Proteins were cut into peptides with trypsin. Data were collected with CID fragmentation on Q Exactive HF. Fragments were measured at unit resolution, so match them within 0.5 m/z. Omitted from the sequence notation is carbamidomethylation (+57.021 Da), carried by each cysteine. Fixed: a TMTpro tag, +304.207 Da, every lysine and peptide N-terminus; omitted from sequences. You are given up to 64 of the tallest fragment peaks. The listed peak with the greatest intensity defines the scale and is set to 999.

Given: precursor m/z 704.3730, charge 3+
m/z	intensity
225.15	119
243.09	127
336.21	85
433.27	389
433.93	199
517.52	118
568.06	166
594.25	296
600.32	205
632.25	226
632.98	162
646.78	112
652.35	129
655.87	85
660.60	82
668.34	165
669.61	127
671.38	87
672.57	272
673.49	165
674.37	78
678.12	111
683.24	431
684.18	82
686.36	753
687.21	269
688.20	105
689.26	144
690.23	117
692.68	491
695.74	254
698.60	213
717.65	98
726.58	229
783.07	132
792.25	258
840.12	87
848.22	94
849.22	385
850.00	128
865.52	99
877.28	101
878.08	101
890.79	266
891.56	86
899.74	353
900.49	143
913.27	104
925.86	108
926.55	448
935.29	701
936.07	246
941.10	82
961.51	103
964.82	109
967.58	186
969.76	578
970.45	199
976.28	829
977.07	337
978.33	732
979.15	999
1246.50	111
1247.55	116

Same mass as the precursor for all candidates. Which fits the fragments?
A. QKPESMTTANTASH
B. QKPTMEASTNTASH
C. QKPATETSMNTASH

C - QKPATETSMNTASH.

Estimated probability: 99%
Assigned peaks: y2-H2O at 225.15, y2 at 243.09, b1 at 433.27, b4 2+ at 517.52, b5 2+ at 568.06, b7 2+ at 683.24, precursor-H2O 3+ at 698.60, b8-H2O 2+ at 717.65, b8 2+ at 726.58, b9-H2O 2+ at 783.07, b9 2+ at 792.25, y13 2+ or b10-H2O 2+ at 840.12, y8 at 848.22, b10 2+ at 849.22, b2 at 865.52, b11 2+ at 899.74, b12 2+ at 935.29, b13-H2O 2+ at 969.76, b13 2+ at 978.33, y12 at 1246.50